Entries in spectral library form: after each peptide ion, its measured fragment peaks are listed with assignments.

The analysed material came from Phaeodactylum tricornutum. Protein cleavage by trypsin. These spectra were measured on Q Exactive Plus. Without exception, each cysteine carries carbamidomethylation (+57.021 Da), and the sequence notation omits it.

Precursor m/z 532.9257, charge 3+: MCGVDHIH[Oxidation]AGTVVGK
110.0713[26] [imm(H)]
120.0807[12]
127.0864[24]
129.1020[67] [y1-H2O]
130.0690[6]
130.0861[27] [y1-NH3]
131.0814[5]
133.0428[13] [imm(C(cam))]
136.0754[11]
141.1018[5]
143.1177[7]
147.1124[35] [y1]
149.0740[60]
155.0812[4]
157.0969[4]
158.0917[4]
159.0762[5]
167.0819[6]
169.0966[5]
171.1120[3]
173.1280[15]
175.0896[9]
175.1187[17]
185.1643[4]
186.1231[24] [y2-H2O]
187.1074[10] [y2-NH3]
195.0754[7]
201.1228[14]
204.1338[100] [y2]
210.0222[4]
212.1023[4]
216.0970[5]
218.0590[8]
225.0983[4]
253.0927[6]
258.0248[4]
258.0897[4]
264.0822[8] [a2]
272.1661[8]
275.0512[11]
292.0773[12] [b2]
303.2018[44] [y3]
317.1265[6] [int CGV]
367.1977[4]
381.1857[4]
402.2701[5] [y4]
409.1762[6]
418.2121[5]
443.7096[7]
446.2713[7]
477.2306[4]
479.2475[6]
494.2708[4]
515.2198[5]
517.7896[18] [y10 2+]
519.2289[4] [int DHIH[Oxidation]]
522.2651[6]
523.7250[20]
543.3207[16]
559.2616[6]
566.3016[4] [y11-H2O 2+]
569.2055[5]
575.3049[16] [y11 2+]
589.2397[4]
614.3992[4]
631.3811[4] [y7]
644.3444[4] [y13-H2O 2+]
653.3469[25] [y13 2+]
675.3169[5]
682.2944[6]
724.8529[6] [y14-NH3 2+]
725.3428[3]
730.3182[4]
732.3791[3]
733.3630[16] [y14 2+]
738.3574[5]
767.4008[3] [y8-NH3]
784.4304[6] [y8]
794.3946[4]
803.3671[4]
812.4999[8]
813.4903[4]
829.3895[5]
835.4139[8]
886.4122[14]
897.5145[7] [y9]
904.4227[9]
911.5314[8]
975.5010[4]
985.4836[11]
1003.4956[10]
1029.4164[4]
1046.4447[12]
1064.4569[7]
1102.5613[6]
1135.5200[4]
1145.5121[8]
1163.5236[7]
1177.4779[4] [b11-H2O]
1262.5905[5]
Confidence: highly likely, 90%